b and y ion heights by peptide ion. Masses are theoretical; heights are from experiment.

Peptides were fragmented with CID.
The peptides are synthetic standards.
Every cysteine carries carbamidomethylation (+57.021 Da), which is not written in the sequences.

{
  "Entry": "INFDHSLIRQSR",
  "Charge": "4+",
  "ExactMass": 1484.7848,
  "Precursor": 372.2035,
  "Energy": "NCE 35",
  "mz": [175.119, 228.134, 262.151, 273.659, 287.175, 314.148, 330.201, 332.861, 366.201, 386.743, 390.210, 408.888, 414.206, 420.227, 430.259, 458.241, 490.230, 498.789, 548.799, 556.302, 627.289, 629.836, 656.344, 659.395, 714.321],
  "intensity": [1, 6, 1, 1, 1, 1, 1, 5, 1, 1, 1, 1, 12, 61, 6, 100, 1, 3, 1, 2, 1, 1, 1, 1, 1],
  "ann": ["y1", "b2", "y2", "y4++", "y7+++", "b5++", "y5++", "y8+++", "b9+++", "y6++", "y3", "b10+++", "b7++", "y10+++", "y7++", "y11+++", "b4", "y8++", "b9++", "y9++", "b5", "y10++", "b11++", "y5", "b6"]
}

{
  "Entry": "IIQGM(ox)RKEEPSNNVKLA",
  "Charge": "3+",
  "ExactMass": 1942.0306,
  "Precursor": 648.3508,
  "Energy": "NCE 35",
  "mz": [203.139, 227.175, 272.676, 331.234, 355.234, 358.200, 412.255, 421.740, 422.247, 430.302, 486.261, 486.768, 544.345, 550.783, 551.290, 559.291, 599.816, 614.830, 643.332, 658.388, 692.881, 700.354, 715.392, 745.420, 757.375, 766.398, 794.909, 806.909, 842.473, 843.487, 858.939, 870.957, 915.481, 927.499, 971.516, 972.530, 1100.558, 1101.572, 1198.625, 1228.653, 1285.657, 1384.754, 1399.700],
  "intensity": [5, 3, 1, 5, 3, 1, 1, 5, 5, 3, 1, 3, 2, 1, 22, 3, 2, 2, 1, 1, 2, 5, 2, 1, 25, 6, 17, 87, 13, 6, 29, 100, 3, 1, 2, 3, 1, 5, 1, 1, 1, 1, 1],
  "ann": ["y2", "b2", "y5++", "y3", "b3", "b6++", "b4", "y8++", "b7++", "y4", "y9++", "b8++", "y5", "y10++", "b9++", "b5", "b10++", "y11++", "b11++", "y6", "y12++", "b12++", "b6", "y7", "b13++", "y13++", "y14++", "b14++", "y8", "b7", "y15++", "b15++", "y16++", "b16++", "y9", "b8", "y10", "b9", "b10", "y11", "b11", "y12", "b12"]
}

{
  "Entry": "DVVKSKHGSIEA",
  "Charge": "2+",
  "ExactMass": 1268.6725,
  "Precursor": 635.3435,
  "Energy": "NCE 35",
  "mz": [215.103, 219.098, 307.151, 314.171, 329.200, 371.198, 419.214, 426.240, 442.266, 476.235, 526.298, 528.296, 529.298, 577.830, 590.820, 613.294, 657.393, 741.389, 794.452, 828.421, 851.473, 938.505, 956.516, 1051.589, 1055.584, 1154.653, 1180.632],
  "intensity": [2, 1, 1, 2, 2, 2, 3, 2, 4, 5, 8, 24, 2, 73, 100, 17, 2, 3, 2, 8, 3, 1, 3, 4, 3, 1, 1],
  "ann": ["b2", "y2", "y6++", "b3", "b6++", "y7++", "y4", "b8++", "b4", "y5", "b10++", "y10++", "b5", "y11++", "b11++", "y6", "b6", "y7", "b7", "y8", "b8", "b9", "y9", "b10", "y10", "y11", "b11"]
}

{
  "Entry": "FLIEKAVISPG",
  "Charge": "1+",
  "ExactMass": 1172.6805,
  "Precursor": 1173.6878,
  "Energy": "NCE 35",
  "mz": [374.244, 503.286, 543.314, 631.381, 671.409, 702.419, 800.451, 801.487, 913.535, 914.571, 1001.603, 1026.619, 1098.656],
  "intensity": [1, 2, 1, 3, 1, 8, 1, 21, 1, 69, 100, 1, 3],
  "ann": ["b3", "b4", "y6", "b5", "y7", "b6", "y8", "b7", "y9", "b8", "b9", "y10", "b10"]
}